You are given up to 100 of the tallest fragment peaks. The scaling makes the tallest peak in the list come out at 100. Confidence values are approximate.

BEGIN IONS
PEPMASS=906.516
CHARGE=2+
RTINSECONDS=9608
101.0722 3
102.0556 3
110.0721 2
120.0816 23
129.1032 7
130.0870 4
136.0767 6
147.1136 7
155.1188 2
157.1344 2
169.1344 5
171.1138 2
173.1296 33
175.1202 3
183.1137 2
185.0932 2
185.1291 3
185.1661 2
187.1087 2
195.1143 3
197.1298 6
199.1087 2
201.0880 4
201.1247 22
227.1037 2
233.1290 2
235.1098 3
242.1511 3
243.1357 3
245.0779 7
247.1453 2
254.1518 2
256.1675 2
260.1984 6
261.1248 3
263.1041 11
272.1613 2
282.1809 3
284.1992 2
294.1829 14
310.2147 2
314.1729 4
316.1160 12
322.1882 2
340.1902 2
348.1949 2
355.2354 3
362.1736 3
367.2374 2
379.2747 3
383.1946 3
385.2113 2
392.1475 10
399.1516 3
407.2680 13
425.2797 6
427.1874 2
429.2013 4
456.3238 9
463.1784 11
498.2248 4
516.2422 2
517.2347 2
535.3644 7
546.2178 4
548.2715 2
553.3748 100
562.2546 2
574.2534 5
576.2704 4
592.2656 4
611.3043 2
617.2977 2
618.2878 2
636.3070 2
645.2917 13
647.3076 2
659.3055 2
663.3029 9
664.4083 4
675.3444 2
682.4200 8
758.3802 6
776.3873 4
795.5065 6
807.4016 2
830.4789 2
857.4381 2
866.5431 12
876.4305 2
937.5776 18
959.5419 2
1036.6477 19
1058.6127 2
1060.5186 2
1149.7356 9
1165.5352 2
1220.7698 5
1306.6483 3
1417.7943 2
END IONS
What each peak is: 102.06 immonium E | 120.08 immonium F | 129.10 y1-H2O | 130.09 y1-NH3 | 147.11 y1 | 157.13 internal AI-CO | 169.13 internal PV-CO | 171.11 internal VA | 173.13 a2 | 183.11 b2-H2O | 185.13 internal AI | 195.11 internal PP | 197.13 internal PV | 199.11 internal EP-CO | 201.09 internal EA | 201.12 b2 | 227.10 internal EP | 235.11 internal FD-CO | 242.15 internal VAA | 243.14 internal LE | 245.08 internal DE | 247.15 internal VF | 256.17 internal AAL | 260.20 y2 | 263.10 internal FD | 284.20 internal AIV | 294.18 internal PPV | 310.21 internal PVI | 314.17 internal EAI | 316.12 internal DEA | 340.19 internal LEP | 348.19 b3 | 355.24 internal AIVA | 362.17 internal VFD | 385.21 internal AALE | 392.15 internal FDE | 407.27 internal PPVI | 429.20 internal DEAI | 456.32 y4 | 553.37 y5 | 574.25 b5-H2O | 592.27 b5 | 645.29 b6-H2O | 663.30 b6 | 664.41 y6-H2O | 682.42 y6 | 758.38 b7-H2O | 776.39 b7 | 795.51 y7 | 866.54 y8 | 937.58 y9 | 1036.65 y10 | 1149.74 y11 | 1220.77 y12
Proposed sequence: TVFDEAIVAALEPPVIK
Est. probability: 99%
PTMs: none | Theoretical neutral mass: 1811.0081 Da | Explained intensity: 79% | Cleavages seen: 13 of 16 | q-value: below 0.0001 | Organism: Candida albicans | Neutral mass: 1811.017 Da

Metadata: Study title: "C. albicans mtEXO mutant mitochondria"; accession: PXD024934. Sample origin: Candida albicans. Recorded for this sample: material: isolated mitochondria; extract: FASP trypsin digest. Digestion: trypsin. Which instrument and fragmentation? LTQ Orbitrap Elite and HCD.